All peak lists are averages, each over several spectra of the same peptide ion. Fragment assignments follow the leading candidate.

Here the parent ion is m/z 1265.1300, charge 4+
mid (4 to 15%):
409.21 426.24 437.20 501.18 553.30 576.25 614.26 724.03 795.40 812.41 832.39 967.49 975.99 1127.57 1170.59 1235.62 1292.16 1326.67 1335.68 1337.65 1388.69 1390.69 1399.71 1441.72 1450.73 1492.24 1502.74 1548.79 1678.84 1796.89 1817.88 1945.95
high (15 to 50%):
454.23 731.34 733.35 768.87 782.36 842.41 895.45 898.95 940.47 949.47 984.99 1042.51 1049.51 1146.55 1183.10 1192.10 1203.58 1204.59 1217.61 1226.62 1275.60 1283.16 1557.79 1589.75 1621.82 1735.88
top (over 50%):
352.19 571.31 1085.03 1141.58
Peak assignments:
| m/z | ion |
|---|---|
| 454.23 | int. PNEL |
| 501.18 | int. C(cam)PNE |
| 553.30 | y5-H2O |
| 571.31 | y5 |
| 731.34 | y6 |
| 733.35 | b13++ |
| 768.87 | b14++ |
| 782.36 | b7 |
| 832.39 | y7 |
| 842.41 | b15++ |
| 895.45 | b8 |
| 898.95 | b16++ |
| 940.47 | b17-H2O++ |
| 949.47 | b17++ |
| 975.99 | b18-H2O++ |
| 984.99 | b18++ |
| 1042.51 | b9 |
| 1049.51 | b19++ |
| 1085.03 | b20++ |
| 1141.58 | b21++ |
| 1146.55 | y10 |
| 1183.10 | b22-H2O++ |
| 1192.10 | b22++ |
| 1226.62 | b23-H2O++ |
| 1235.62 | b23++ |
| 1275.60 | y11 |
| 1283.16 | b24-H2O++ |
| 1292.16 | b24++ |
| 1326.67 | b25-H2O++ |
| 1335.68 | b25++ |
| 1337.65 | b12 |
| 1388.69 | y12 |
| 1390.69 | b26-H2O++ |
| 1399.71 | b26++ |
| 1441.72 | b27-NH3++ |
| 1492.24 | b28-NH3++ |
| 1548.79 | b29-NH3++ |
| 1589.75 | y14 |
| 1678.84 | y31-H2O++ |
| 1796.89 | b16 |
First choice: LSAC(cam)HNVLFTGHQAFLTAEALTSISQTTLQNLSNLEKGETC(cam)PNELV
Probability: 99%
Next best: none in contention
Monoisotopic mass: 5056.4910 Da | Bonds covered: 25 of 45 | Source protein: D-lactate dehydrogenase (ldhA, P52643) | Location: 284-329 | Species: Escherichia coli | Order not shown by the fragments: L1-V7, T10-H12, T27-L32, S33-N34, K37-E39, P42-V46

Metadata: In terms of species, the sample is from Escherichia coli. Method used for fragmentation: HCD.